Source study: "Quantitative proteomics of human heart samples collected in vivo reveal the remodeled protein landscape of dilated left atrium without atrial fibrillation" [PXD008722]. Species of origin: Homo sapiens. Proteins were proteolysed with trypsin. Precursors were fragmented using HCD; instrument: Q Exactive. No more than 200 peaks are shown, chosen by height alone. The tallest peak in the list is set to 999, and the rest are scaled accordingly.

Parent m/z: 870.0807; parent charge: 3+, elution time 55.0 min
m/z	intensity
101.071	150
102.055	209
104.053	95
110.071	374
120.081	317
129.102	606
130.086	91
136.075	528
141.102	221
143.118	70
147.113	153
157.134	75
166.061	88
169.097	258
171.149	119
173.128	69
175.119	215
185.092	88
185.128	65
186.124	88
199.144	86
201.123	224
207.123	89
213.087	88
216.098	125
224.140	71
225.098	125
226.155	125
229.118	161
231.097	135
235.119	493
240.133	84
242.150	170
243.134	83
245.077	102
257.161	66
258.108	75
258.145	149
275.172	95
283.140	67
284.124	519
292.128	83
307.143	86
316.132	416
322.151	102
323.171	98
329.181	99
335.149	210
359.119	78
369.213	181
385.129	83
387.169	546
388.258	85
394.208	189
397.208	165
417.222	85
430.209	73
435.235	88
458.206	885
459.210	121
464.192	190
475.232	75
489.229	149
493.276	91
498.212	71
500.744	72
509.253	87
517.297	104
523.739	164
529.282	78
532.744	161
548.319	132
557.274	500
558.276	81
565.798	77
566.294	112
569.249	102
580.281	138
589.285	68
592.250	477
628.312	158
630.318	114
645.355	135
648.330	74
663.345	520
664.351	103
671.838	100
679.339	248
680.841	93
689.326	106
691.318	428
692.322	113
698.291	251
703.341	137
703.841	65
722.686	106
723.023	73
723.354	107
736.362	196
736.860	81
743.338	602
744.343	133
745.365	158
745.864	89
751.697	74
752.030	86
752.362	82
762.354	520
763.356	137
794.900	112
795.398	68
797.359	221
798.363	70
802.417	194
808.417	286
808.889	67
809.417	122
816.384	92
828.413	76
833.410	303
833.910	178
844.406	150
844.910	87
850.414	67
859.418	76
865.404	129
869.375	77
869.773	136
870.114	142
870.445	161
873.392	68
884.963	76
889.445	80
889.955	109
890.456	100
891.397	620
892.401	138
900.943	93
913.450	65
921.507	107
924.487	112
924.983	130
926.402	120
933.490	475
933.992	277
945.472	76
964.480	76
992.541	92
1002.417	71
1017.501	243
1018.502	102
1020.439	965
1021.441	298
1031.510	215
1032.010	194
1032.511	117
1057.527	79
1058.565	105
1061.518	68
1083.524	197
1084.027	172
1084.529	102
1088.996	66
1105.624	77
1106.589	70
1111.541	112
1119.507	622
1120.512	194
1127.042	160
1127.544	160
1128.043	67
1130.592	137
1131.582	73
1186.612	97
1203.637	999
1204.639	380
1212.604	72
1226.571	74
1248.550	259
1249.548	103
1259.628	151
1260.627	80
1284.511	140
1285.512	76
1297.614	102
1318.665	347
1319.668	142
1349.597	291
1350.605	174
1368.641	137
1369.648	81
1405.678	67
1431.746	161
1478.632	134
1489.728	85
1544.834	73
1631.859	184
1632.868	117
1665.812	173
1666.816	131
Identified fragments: 175.119 -> y(1)+, 335.149 -> y(2)+, 464.192 -> y(3)+, 592.250 -> y(4)+, 691.318 -> y(5)+, 762.354 -> y(6)+, 891.397 -> y(7)+, 1020.439 -> y(8)+, 1119.507 -> y(9)+, 1248.550 -> y(10)+, 1349.597 -> y(11)+, 1478.632 -> y(12)+, 129.102 -> b(2)++, 689.326 -> b(6)+, 802.417 -> b(7)+, 889.445 -> b(8)+, 1017.501 -> b(9)+, 509.253 -> b(9)++, 1130.592 -> b(10)+, 565.798 -> b(10)++, 1259.628 -> b(11)+, 630.318 -> b(11)++, 680.841 -> b(12)++, 1489.728 -> b(13)+, 745.365 -> b(13)++, 794.900 -> b(14)++, 859.418 -> b(15)++, 873.392 -> y(7)-H2O+, 557.274 -> b(5)-NH3+, 500.744 -> b(9)-NH3++, 671.838 -> b(12)-H2O++, 736.362 -> b(13)-H2O++, 850.414 -> b(15)-H2O++, 329.181 -> internal LSQ, 459.210 -> internal Q(+0.98)TEV, 101.071 -> immonium Q, 102.055 -> immonium E, 104.053 -> immonium M, 558.276 -> b(5)-NH3+ isotope, 692.322 -> y(5)+ isotope, 736.860 -> b(13)-H2O++ isotope, 745.864 -> b(13)++ isotope, 763.356 -> y(6)+ isotope, 795.398 -> b(14)++ isotope, 892.401 -> y(7)+ isotope, 1018.502 -> b(9)+ isotope, 1021.441 -> y(8)+ isotope, 1120.512 -> y(9)+ isotope, 1249.548 -> y(10)+ isotope, 1260.627 -> b(11)+ isotope, 1350.605 -> y(11)+ isotope
Likeliest peptide: KKMDADLSQLQ(+0.98)TEVEEAVQEC(+57.02)R, probability 98%
PTMs: deamidation on Q11 and carbamidomethylation on C21 | Elemental formula: C106H178N30O42S2 | Theoretical neutral mass: 2607.2156 Da | Error: +1.8 ppm | Intensity explained: 31% | Protein match: Myosin-7 (MYH7, P12883) | Protein positions: 1728-1749 | Taxon: Homo sapiens | Order taken from the database: M3-D6